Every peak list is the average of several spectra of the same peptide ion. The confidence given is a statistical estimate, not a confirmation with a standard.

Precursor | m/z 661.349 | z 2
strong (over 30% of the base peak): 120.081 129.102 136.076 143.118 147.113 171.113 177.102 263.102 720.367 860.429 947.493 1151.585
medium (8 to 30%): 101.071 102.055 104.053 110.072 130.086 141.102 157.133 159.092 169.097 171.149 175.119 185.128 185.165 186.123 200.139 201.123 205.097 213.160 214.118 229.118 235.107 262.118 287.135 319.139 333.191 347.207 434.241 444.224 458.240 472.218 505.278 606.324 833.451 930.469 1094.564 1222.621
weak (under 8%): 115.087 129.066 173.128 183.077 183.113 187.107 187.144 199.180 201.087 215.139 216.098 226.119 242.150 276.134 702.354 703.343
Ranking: {"VAGFNLNTATWK": 0.99}
Chemical formula: C61H92N16O17
Calculated monoisotopic mass: 1320.6826 Da
Matched intensity: 65%
Source protein: DNA polymerase III subunit chi (holC, P28905)
Location: 136-147
Order not fixed by the main ion series: none
Interpreted peaks: 101.071 -> AG-28 internal; 120.081 -> F immonium; 129.066 -> AG internal; 129.102 -> y1-18; 130.086 -> y1-17; 143.118 -> a2; 147.113 -> y1; 159.092 -> W immonium; 171.113 -> b2; 177.102 -> GF-28 internal; 200.139 -> a3; 205.097 -> GF internal; 216.098 -> NT internal; 262.118 -> FN internal; 276.134 -> AGF internal; 287.135 -> NTA internal; 319.139 -> GFN internal; 333.191 -> y2; 434.241 -> y3; 472.218 -> b5-17; 505.278 -> y4; 606.324 -> y5; 702.354 -> y6-18; 703.343 -> y6-17; 720.367 -> y6; 833.451 -> y7; 930.469 -> y8-17; 947.493 -> y8; 1094.564 -> y9; 1151.585 -> y10; 1222.621 -> y11

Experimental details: Organism: Escherichia coli. Fragmentation | HCD.